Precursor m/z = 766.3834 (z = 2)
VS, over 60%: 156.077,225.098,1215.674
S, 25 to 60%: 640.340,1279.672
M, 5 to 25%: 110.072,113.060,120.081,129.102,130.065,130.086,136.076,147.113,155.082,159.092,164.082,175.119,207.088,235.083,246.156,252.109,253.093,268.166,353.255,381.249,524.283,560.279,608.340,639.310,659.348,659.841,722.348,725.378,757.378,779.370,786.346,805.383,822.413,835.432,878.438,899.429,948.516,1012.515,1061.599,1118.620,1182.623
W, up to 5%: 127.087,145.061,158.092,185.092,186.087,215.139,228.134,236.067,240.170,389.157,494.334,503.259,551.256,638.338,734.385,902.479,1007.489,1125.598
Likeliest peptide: N(deam)HPGLLLM(ox)DTTFR (prob. 98%)
PTMs: deamidation on N1 and oxidation on M8; Monoisotopic mass: 1530.7501 Da; Mass error: +1.4 ppm; Cleavages seen: 9 of 12; Protein's organism: Homo sapiens; Precursor neutral mass: 1530.752 Da; Order not fixed by the main ion series: N1-H2, T10-F12
Annotation:
ion	m/z
y1+ +R	175.119
y4+ +TTF	524.283
y5+ +D	639.310
y6+ +M(ox)	786.346
y7+ +L	899.429
y8+ +L	1012.515
y9+ +L	1125.598
y10+ +G	1182.623
y11+ +P	1279.672
y11++	640.340
b2+ +N(deam)H	253.093
y1-NH3+	158.092
y6-CH4SO+	722.348
y7-CH4SO+	835.432
y8-CH4SO+	948.516
y9-CH4SO+	1061.599
y10-CH4SO+	1118.620
y11-CH4SO+	1215.674
y11-CH4SO++	608.340
b2-H2O+	235.083
b2-NH3+	236.067
b4-H2O+	389.157
a2+	225.098
precursor-CH4SO++	734.385
precursor-H2O++	757.378
int(PGL)	268.166
int(PGLL)	381.249
int(PGLLL)	494.334
immonium H	110.072
immonium F	120.081

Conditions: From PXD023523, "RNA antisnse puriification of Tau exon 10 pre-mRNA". The sample originates from Homo sapiens. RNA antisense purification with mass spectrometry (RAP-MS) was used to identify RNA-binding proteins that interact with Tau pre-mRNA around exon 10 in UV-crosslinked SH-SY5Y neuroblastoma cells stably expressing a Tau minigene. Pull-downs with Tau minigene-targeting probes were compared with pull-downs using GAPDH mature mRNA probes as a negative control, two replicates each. The sample: strain: SH-SY5Y; material: cells; genotype: stably expressing Tau minigene; treatment: GAPDH mRNA probe pull-down (control); extract: RNA antisense purification after UV crosslinking. The proteins underwent trypsin digestion. Spectra were recorded on Q Exactive HF using HCD fragmentation.